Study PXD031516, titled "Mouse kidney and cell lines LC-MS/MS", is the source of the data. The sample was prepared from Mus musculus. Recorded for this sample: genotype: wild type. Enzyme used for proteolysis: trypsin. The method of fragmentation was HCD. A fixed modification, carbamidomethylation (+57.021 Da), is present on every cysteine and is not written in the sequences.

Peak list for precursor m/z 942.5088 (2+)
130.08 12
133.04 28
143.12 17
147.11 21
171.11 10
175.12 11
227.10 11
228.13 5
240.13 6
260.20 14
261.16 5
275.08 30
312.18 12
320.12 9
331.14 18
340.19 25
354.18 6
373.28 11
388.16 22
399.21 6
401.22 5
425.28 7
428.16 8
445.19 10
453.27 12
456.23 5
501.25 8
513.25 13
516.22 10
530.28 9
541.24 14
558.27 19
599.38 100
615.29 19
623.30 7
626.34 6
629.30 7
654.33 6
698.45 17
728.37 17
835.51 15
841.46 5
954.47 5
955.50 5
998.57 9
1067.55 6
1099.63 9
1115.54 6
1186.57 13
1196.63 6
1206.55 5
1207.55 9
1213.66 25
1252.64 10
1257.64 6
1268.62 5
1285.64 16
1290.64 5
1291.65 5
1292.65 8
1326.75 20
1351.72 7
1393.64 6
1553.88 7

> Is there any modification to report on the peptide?
No reportable modification.

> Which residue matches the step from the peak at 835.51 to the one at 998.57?
It works out to 163.06, which fits tyrosine (Y) (residue mass 163.06).

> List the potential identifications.
#1 GICNLLNTYHVPELIK (0.99)

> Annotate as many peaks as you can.
147.11 → y1
260.20 → y2
373.28 → y3
599.38 → y5
698.45 → y6
835.51 → y7
998.57 → y8
1099.63 → y9
1213.66 → y10
1326.75 → y11
1553.88 → y13
171.11 → b2
331.14 → b3
445.19 → b4
558.27 → b5
1186.57 → b10
1285.64 → b11
130.08 → y1-NH3
1196.63 → y10-NH3
428.16 → b4-NH3
541.24 → b5-NH3
654.33 → b6-NH3
1268.62 → b11-NH3
143.12 → a2
530.28 → a5
1257.64 → a11
227.10 → internal PE
228.13 → internal NL
275.08 → internal CN
340.19 → internal PEL
388.16 → internal ICN
453.27 → internal PELI
501.25 → internal ICNL
516.22 → internal NTYH

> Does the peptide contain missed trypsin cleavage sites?
No site was missed.

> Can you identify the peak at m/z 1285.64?
The ion b11 gives the peak at m/z 1285.64; it corresponds to the first 11 residues (GICNLLNTYHV), charge 1+.

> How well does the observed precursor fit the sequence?
m/z calculated: 942.5060. Resulting error: +2.9 ppm.

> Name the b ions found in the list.
b2, b3, b4, b5, b10 and b11.